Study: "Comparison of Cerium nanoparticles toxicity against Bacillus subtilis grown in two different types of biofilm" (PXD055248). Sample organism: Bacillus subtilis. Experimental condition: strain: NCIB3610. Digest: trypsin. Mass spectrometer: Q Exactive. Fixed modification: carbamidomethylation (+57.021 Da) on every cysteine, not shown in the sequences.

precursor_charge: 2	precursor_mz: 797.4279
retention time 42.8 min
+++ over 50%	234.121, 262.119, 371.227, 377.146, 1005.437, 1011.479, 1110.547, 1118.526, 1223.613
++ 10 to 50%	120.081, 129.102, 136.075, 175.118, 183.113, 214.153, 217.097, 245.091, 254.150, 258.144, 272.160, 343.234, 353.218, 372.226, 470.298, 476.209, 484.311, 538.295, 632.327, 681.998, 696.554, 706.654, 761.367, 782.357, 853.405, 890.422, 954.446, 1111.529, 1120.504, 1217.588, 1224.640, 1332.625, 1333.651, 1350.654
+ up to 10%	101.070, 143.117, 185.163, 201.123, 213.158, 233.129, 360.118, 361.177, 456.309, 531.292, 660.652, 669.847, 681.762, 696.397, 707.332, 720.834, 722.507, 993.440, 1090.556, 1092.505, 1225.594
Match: ISAVIVGTAEDIYSR, probability 99%
Modified residues: none
Calculated monoisotopic mass: 1592.8410 Da
Precursor mass error: +0.2 ppm
Cleavages seen: 10 of 14
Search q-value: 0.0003
Protein match: Spore coat polysaccharide biosynthesis protein SpsB (spsB, P39622)
Protein positions: 194-208
Explained peaks: 136.075 = immonium Y, 175.118 = y(1)+, 183.113 = b(2)-H2O+, 201.123 = b(2)+, 254.150 = b(3)-H2O+, 258.144 = int(SAV), 272.160 = b(3)+, 343.234 = a(4)+, 353.218 = b(4)-H2O+, 371.227 = b(4)+, 484.311 = b(5)+, 538.295 = y(4)+, 782.357 = y(6)+, 853.405 = y(7)+, 954.446 = y(8)+, 1011.479 = y(9)+, 1110.547 = y(10)+, 1223.613 = y(11)+
Further peaks fit a co-eluting peptide: NFDVLDEETGLADR, 2+, precursor 797.37. Ions: 262.119 = b(2)+, 377.146 = b(3)+, 476.209 = b(4)+, 890.422 = y(8)+, 1005.437 = y(9)+, 1118.526 = y(10)+, 1217.588 = y(11)+, 1332.625 = y(12)+